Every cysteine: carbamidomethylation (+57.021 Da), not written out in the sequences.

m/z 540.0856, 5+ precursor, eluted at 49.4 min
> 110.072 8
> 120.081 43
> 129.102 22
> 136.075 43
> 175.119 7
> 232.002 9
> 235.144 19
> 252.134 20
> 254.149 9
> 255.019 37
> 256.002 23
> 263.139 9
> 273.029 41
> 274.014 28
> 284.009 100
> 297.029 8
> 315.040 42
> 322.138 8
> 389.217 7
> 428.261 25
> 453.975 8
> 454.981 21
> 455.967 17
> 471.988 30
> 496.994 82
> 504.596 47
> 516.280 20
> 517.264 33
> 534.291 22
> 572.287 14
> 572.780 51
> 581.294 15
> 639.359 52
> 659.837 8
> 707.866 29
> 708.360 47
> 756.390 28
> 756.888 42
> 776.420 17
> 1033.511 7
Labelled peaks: 175.12 = y1; 428.26 = y4; 639.36 = y6; 776.42 = y7; 1033.51 = y10; 517.26 = y10^2+; 581.29 = y11^2+; 707.87 = y14^2+; 756.39 = y15^2+; 504.60 = y15^3+; 322.14 = b3; 534.29 = b5; 263.14 = y5-NH3^2+; 572.29 = y11-H2O^2+; 572.78 = y11-NH3^2+; 516.28 = b5-H2O; 252.13 = internal-PPG; 254.15 = internal-PGV; 110.07 = imm. H; 120.08 = imm. F; 136.08 = imm. Y; 756.89 = y15^2+ M+1
Assignment: YGTIVIQYVFPPGVQGAEHPNPGVR with an M+1 precursor
Posterior probability: 90%
Mods: none | Calculated monoisotopic mass: 2694.3918 Da | Backbone bonds with an ion: 10 of 24 | Protein match: Probable E3 ubiquitin-protein ligase DTX3 (DTX3, Q8N9I9) | Location: 235-259 | Taxon: Homo sapiens | Order taken from the database: Y1-T3, I4-V5, I6-F10, P12-V14, G16-E18, P20-N21, P22-V24

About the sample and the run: The sample derives from Homo sapiens. The enzyme used for digestion was trypsin. Fragmentation = HCD.